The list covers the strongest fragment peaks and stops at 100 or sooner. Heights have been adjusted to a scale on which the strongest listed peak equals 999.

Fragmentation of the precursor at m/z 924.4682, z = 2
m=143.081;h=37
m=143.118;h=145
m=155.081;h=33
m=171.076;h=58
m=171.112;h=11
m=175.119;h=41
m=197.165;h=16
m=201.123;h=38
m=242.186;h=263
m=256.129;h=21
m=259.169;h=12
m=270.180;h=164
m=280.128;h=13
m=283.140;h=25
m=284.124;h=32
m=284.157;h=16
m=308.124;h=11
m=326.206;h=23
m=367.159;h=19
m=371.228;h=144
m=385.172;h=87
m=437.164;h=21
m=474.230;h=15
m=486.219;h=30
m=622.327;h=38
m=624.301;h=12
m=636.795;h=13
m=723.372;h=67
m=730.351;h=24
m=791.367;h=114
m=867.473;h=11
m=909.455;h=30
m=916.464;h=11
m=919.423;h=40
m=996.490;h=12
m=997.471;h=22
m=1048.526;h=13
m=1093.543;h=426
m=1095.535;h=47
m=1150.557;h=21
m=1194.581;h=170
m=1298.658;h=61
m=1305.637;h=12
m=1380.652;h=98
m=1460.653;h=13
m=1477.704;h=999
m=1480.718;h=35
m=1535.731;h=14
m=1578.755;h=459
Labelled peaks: 175.119 is y1 | 622.327 is y6 | 723.372 is y7 | 909.455 is y8 | 996.490 is y9 | 1093.543 is y10 | 1194.581 is y11 | 1380.652 is y13 | 1477.704 is y14 | 1578.755 is y15 | 171.112 is b1 | 270.180 is b2 | 371.228 is b3 | 730.351 is y14-H2O++ | 143.118 is a1 | 242.186 is a2 | 155.081 is int PG | 201.123 is int VT | 256.129 is int TPG | 284.124 is int PGE | 385.172 is int TPGE
Likeliest peptide: (cam)-LVTPGETPSWTGSGFVR
Estimated probability: 0.85
Also possible: another sequence or form 0.15
Modifications: carbamidomethylation on the N-terminus
Monoisotopic mass: 1846.9214 Da
Mass error: +0.3 ppm
Bonds covered: 11 of 16
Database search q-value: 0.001
Organism: Homo sapiens
Neutral mass: 1846.922 Da

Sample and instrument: The biological material was derived from Homo sapiens. FFPE kidney sections on PEN slides, deparaffinized; glomeruli laser-microdissected; proteins extracted by heating at 98°C in Tris/zwittergent, reduced with TCEP, alkylated with iodoacetamide, digested with trypsin/LysC; label-free LC-MS/MS on Q Exactive. Sample conditions: material: kidney glomeruli (laser-microdissected, FFPE biopsy); clinical group: membranous nephropathy. Protein digestion was performed with trypsin. Mass spectrometer: Q Exactive.